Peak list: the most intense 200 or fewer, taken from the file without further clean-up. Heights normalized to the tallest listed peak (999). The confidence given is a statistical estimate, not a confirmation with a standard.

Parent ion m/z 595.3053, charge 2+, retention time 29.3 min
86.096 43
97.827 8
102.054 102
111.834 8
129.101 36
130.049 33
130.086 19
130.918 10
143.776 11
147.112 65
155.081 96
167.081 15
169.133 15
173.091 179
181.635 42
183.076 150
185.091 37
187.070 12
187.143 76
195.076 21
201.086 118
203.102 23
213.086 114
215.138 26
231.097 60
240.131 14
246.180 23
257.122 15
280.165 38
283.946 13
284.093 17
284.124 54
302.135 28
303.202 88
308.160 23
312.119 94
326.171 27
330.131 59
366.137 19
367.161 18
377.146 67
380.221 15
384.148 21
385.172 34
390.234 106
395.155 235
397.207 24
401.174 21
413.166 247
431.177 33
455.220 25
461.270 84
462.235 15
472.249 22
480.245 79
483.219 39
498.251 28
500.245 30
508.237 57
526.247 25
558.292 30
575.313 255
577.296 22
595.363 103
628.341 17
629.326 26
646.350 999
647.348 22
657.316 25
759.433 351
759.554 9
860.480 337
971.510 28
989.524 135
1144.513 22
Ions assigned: 147.112 -> y1 +K, 246.180 -> y2 +V, 303.202 -> y3 +G, 390.234 -> y4 +S, 461.270 -> y5 +A, 575.313 -> y6 +N, 646.350 -> y7 +A, 759.433 -> y8 +I, 380.221 -> y8++, 860.480 -> y9 +T, 989.524 -> y10 +E, 201.086 -> b2 +EA, 330.131 -> b3 +E, 431.177 -> b4 +T, 129.101 -> y1-H2O, 130.086 -> y1-NH3, 558.292 -> y6-NH3, 628.341 -> y7-H2O, 629.326 -> y7-NH3, 971.510 -> y10-H2O, 183.076 -> b2-H2O, 312.119 -> b3-H2O, 413.166 -> b4-H2O, 526.247 -> b5-H2O, 102.054 -> a1, 173.091 -> a2, 302.135 -> a3, 187.143 -> int(TI-CO), 203.102 -> int(ET-CO), 213.086 -> int(ET-H2O), 215.138 -> int(TI), 231.097 -> int(ET), 257.122 -> int(ANA), 86.096 -> L/I immonium, 647.348 -> y7 M+1
Ranked matches:
  EAETIANASGVK (confidence 0.99)
Chemical formula: C49H84N14O20
Calculated mass: 1188.5986 Da
Precursor error: -2.2 ppm
Intensity explained: 74%
Cleavages seen: 10 of 11
Measured neutral mass: 1188.596 Da
Cleavage: one end was not made by the enzyme
Order not fixed by the main ion series: E1-A2

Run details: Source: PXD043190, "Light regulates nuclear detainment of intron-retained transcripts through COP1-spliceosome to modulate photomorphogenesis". The sample under study is from Arabidopsis thaliana. Sample details: genotype: DCS2 overexpression (YFP tag); treatment: immunoprecipitation bait DCS2 (YFP tag). For digestion, trypsin was used. Acquired on Orbitrap Fusion with HCD.